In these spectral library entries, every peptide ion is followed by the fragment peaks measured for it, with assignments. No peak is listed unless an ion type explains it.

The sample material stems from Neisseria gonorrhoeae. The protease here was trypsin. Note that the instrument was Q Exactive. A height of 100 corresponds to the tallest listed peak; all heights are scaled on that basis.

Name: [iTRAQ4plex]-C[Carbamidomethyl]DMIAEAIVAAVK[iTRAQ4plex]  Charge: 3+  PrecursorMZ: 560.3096
143.118	4	int. VA-CO
145.110	4	tag ion
171.113	6	int. VA
185.165	2	int. IV-CO
201.087	8	int. AE
213.159	2	int. IV
242.150	4	int. VAA
291.215	54	y1
305.141	4	b1
390.284	40	y2
420.167	34	b2
461.321	43	y3
523.212	9	a3
532.358	59	y4
551.208	64	b3
631.426	30	y5
636.296	10	a4
664.292	80	b4
735.329	72	b5
744.507	3	y6
836.374	6	a6
864.371	100	b6
907.417	2	a7
935.409	83	b7
1048.494	10	b8
Conf.: secure

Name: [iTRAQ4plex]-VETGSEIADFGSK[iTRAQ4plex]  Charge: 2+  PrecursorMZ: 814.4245
145.109	37	tag ion
216.183	14	a1
244.178	15	b1
291.215	19	y1
345.225	5	a2
373.220	15	b2
378.246	16	y2
435.268	26	y3
456.258	7	b3-H2O
474.268	7	b3
531.289	9	b4
582.336	66	y4
600.310	7	b5-H2O
618.324	8	b5
697.363	21	y5
729.353	12	b6-H2O
747.362	27	b6
768.400	29	y6
860.448	13	b7
881.482	14	y7
931.484	4	b8
1010.524	8	y8
1028.497	3	b9-H2O
1046.511	13	b9
1097.562	9	y9
1154.582	17	y10
1255.631	18	y11
1384.669	23	y12
1627.839	100	parent
Conf.: secure

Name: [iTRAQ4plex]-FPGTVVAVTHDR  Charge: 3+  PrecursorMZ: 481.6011
110.072	23	imm(H)
143.118	9	int. VA-CO
145.109	24	tag ion
171.113	5	int. VA
175.119	49	y1
238.119	10	int. PGT-H2O
253.093	13	int. HD
256.129	11	int. PGT
264.183	17	a1
290.145	11	y2
292.178	63	b1
354.140	9	int. THD
355.197	9	int. PGTV
410.178	17	y3-NH3
427.205	36	y3
446.253	24	b3
511.225	13	y4-NH3
528.252	67	y4
529.294	75	b4-H2O
547.301	48	b4
618.374	7	a5
627.320	40	y5
628.353	35	b5-H2O
646.368	50	b5
681.332	13	y6-NH3
698.358	100	y6
745.439	16	b6
797.425	38	y7
Conf.: secure

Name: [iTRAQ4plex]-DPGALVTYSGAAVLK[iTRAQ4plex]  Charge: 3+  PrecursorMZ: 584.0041
136.076	48	imm(Y)
145.108	26	tag ion
260.136	18	b1
291.214	100	y1
404.299	81	y2
485.247	64	b4
503.368	21	y3
574.405	22	y4
598.333	74	b5
697.402	48	b6
702.462	15	y6
780.441	39	b7-H2O
798.444	16	b7
Conf.: secure